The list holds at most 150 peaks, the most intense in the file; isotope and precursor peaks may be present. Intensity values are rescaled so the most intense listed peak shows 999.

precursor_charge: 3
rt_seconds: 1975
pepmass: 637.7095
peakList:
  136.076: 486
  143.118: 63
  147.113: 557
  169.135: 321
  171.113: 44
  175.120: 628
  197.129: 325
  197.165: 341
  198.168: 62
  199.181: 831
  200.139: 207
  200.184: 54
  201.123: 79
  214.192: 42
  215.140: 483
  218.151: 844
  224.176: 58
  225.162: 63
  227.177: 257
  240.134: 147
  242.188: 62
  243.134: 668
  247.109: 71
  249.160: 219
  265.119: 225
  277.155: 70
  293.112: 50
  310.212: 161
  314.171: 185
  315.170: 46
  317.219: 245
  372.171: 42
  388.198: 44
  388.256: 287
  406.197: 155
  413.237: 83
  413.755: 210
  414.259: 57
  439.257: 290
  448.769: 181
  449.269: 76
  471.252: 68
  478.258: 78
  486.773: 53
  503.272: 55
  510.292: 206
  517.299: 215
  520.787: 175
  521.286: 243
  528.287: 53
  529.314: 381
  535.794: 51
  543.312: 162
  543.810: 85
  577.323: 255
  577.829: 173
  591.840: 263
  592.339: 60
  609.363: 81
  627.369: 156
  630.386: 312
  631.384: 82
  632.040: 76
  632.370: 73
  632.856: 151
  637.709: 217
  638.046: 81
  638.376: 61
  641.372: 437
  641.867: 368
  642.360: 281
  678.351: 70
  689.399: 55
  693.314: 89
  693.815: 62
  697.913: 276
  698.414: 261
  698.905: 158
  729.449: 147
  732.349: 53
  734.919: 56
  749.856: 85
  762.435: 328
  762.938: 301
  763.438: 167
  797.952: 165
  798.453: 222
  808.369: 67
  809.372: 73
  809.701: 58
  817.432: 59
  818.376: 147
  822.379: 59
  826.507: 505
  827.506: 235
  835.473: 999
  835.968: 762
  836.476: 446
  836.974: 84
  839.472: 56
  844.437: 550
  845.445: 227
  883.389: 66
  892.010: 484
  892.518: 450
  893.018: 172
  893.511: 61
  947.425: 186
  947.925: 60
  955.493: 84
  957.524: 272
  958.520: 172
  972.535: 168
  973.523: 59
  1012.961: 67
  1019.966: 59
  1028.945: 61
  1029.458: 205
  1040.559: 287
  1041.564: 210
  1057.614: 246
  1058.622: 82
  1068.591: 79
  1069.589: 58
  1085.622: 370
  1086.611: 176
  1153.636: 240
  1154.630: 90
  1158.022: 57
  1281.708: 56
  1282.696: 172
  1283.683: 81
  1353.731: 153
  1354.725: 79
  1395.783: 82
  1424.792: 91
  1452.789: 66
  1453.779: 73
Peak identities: 147.113 -> y1 | 218.151 -> y2 | 317.219 -> y3 | 388.256 -> y4 | 517.299 -> y5 | 630.386 -> y6 | 729.449 -> y7 | 826.507 -> y8 | 413.755 -> y8^2 | 835.473 -> y15^2 | 892.010 -> y16^2 | 242.188 -> b2 | 972.535 -> b8 | 486.773 -> b8^2 | 1085.622 -> b9 | 543.312 -> b9^2 | 591.840 -> b10^2 | 641.372 -> b11^2 | 697.913 -> b12^2 | 762.435 -> b13^2 | 797.952 -> b14^2 | 200.139 -> y2-H2O | 201.123 -> y2-NH3 | 224.176 -> b2-H2O | 225.162 -> b2-NH3 | 955.493 -> b8-NH3 | 478.258 -> b8-NH3^2 | 1068.591 -> b9-NH3 | 632.856 -> b11-NH3^2 | 689.399 -> b12-NH3^2 | 214.192 -> a2 | 1057.614 -> a9 | 632.040 -> precursor-NH3^3 | 637.709 -> precursor^3 | 310.212 -> int(LPV) | 314.171 -> int(LEA) | 413.237 -> int(VLEA) | 439.257 -> int(PVLE) | 510.292 -> int(PVLEA) | 609.363 -> int(PVLEAV) | 414.259 -> y8^2 M+1 | 543.810 -> b9^2 M+1 | 592.339 -> b10^2 M+1 | 631.384 -> y6 M+1 | 632.370 -> precursor-NH3^3 M+1 | 638.046 -> precursor^3 M+1 | 638.376 -> precursor^3 M+2 | 698.414 -> b12^2 M+1 | 762.938 -> b13^2 M+1 | 763.438 -> b13^2 M+2 | 798.453 -> b14^2 M+1 | 827.506 -> y8 M+1 | 835.968 -> y15^2 M+1 | 836.476 -> y15^2 M+2 | 836.974 -> y15^2 M+3 | 892.518 -> y16^2 M+1 | 893.018 -> y16^2 M+2 | 1058.622 -> a9 M+1 | 1069.589 -> b9-NH3 M+1
Hits:
1. KISNIREMLPVLEAVAK (very strong, 99%)
Modifications: none
Formula: C85H151N23O24S
Error: +2.3 ppm
Intensity explained: 50%
Measured neutral mass: 1910.107 Da
Residues the ladder does not order: S3-M8

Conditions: Proteins were cut into peptides with trypsin. The instrument in this experiment was Q Exactive; ions were fragmented by HCD.